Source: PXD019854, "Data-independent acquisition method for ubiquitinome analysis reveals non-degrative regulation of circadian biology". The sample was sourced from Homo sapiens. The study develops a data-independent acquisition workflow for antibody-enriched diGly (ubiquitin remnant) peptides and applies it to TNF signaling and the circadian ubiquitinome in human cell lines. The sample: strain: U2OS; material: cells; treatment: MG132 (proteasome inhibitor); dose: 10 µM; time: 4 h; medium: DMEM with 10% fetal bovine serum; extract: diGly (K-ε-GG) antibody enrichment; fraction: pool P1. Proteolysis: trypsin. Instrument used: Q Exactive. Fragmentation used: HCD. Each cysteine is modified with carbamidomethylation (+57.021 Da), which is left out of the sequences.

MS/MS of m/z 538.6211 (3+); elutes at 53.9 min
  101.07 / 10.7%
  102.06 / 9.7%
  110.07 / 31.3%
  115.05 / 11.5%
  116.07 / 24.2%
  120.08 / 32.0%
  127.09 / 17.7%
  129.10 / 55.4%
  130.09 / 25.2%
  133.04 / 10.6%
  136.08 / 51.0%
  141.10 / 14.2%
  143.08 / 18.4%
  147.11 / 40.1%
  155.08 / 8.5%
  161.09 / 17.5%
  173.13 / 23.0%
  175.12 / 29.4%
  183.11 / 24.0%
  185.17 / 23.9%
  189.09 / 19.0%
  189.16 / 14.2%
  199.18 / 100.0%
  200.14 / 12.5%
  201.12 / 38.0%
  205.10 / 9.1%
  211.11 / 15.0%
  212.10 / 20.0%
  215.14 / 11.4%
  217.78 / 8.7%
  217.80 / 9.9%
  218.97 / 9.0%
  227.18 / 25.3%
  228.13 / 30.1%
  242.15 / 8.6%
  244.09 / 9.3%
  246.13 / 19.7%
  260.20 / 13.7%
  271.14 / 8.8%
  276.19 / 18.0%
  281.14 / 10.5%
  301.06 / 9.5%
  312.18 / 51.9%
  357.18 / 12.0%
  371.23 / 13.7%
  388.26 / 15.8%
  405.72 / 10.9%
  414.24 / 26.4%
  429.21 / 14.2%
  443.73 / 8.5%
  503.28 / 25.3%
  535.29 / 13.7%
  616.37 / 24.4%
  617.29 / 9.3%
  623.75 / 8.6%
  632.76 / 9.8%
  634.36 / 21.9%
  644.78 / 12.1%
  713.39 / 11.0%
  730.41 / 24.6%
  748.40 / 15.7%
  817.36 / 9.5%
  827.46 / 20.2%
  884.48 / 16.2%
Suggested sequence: STK(+114.04)ADIGPNLDQLK - confident, 99%
Modified residues: a diglycine remnant of ubiquitin on K3 | Elemental formula: C68H116N20O25 | Calculated monoisotopic mass: 1612.8420 Da | Precursor error: -0.4 ppm | Share of listed intensity explained: 32% | Protein match: DNA excision repair protein ERCC-6-like (ERCC6L, Q2NKX8) | Position in protein: 872-885 | Organism: Homo sapiens | Order taken from the database: S1-T2, K3-D5
Peak annotations:
m/z 147.11: y1 +K
m/z 260.20: y2 +L
m/z 388.26: y3 +Q
m/z 503.28: y4 +D
m/z 616.37: y5 +L
m/z 730.41: y6 +N
m/z 827.46: y7 +P
m/z 414.24: y7(2+)
m/z 884.48: y8 +G
m/z 713.39: y12(2+)
m/z 189.09: b2 +ST
m/z 617.29: b5 +K(+114.04)AD
m/z 129.10: y1-18
m/z 130.09: y1-17
m/z 371.23: y3-17
m/z 405.72: y7-17(2+)
m/z 357.18: b6-17(2+)
m/z 161.09: a2
m/z 429.21: internal K(+114.04)AD
m/z 101.07: imm Q